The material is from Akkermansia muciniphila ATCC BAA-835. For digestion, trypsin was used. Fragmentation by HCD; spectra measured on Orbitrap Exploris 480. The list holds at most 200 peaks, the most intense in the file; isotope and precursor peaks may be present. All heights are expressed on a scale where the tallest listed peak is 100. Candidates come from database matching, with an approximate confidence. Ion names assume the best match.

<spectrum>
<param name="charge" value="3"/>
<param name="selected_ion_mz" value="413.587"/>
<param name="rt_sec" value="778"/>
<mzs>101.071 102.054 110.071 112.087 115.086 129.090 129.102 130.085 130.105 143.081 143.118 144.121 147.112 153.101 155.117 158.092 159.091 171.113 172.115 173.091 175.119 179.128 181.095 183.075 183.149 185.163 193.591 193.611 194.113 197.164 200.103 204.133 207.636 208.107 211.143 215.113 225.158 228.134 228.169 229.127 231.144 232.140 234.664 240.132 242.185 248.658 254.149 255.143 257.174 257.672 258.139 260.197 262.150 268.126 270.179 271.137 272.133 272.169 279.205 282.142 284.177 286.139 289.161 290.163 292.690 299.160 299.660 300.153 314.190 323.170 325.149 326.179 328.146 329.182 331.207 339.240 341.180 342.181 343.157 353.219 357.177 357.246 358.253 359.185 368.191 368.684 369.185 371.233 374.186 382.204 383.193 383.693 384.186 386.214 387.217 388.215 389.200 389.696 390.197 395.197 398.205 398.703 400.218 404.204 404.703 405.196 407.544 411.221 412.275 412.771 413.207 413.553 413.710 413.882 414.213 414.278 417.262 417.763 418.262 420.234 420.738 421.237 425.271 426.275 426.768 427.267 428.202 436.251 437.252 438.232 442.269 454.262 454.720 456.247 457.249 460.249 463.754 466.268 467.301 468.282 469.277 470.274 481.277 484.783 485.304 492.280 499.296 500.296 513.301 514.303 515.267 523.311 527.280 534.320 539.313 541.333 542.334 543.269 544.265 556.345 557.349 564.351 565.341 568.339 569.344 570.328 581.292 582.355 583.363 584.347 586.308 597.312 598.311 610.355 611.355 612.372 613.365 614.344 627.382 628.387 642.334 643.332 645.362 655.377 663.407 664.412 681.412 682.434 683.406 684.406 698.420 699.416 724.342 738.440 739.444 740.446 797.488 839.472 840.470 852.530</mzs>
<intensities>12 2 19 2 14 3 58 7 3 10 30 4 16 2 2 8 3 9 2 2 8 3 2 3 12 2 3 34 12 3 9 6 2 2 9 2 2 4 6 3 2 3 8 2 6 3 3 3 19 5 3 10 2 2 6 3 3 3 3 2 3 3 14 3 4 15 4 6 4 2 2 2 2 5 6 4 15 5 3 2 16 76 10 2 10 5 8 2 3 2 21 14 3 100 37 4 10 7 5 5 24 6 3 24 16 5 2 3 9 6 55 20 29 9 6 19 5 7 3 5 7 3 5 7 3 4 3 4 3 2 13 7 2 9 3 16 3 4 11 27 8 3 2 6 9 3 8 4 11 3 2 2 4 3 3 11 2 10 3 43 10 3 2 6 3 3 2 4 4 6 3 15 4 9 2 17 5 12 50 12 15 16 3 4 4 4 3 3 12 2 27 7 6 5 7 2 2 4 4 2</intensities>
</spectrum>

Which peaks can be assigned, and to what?
147.11  y1
260.20  y2
357.25  y3
179.13  y3++
485.30  y4
556.35  y5
627.38  y6
314.19  y6++
698.42  y7
797.49  y8
499.30  y10++
242.19  b2
371.23  b3
442.27  b4
541.33  b5
612.37  b6
683.41  b7
129.10  y1-H2O
130.09  y1-NH3
339.24  y3-H2O
468.28  y4-NH3
539.31  y5-NH3
610.36  y6-NH3
225.16  b2-NH3
353.22  b3-H2O
481.28  b10-H2O++
271.14  internal AAQ
282.14  internal EAV-H2O
300.15  internal EAV
329.18  internal KEA
368.19  internal AAQP
101.07  Q immonium
102.05  E immonium
130.11  y1-H2O isotope
542.33  b5 isotope
557.35  y5 isotope
611.36  y6-NH3 isotope
628.39  y6 isotope
684.41  b7 isotope

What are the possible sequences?
  LKEAVAAAQPLK - 0.99
Probable co-eluting peptide: GLVKPDKLPGGR, 3+, precursor 412.92. Ions: b2 171.11, y1 175.12, y2 232.14, b3 270.18, y3 289.16, y4 386.21, y8 839.47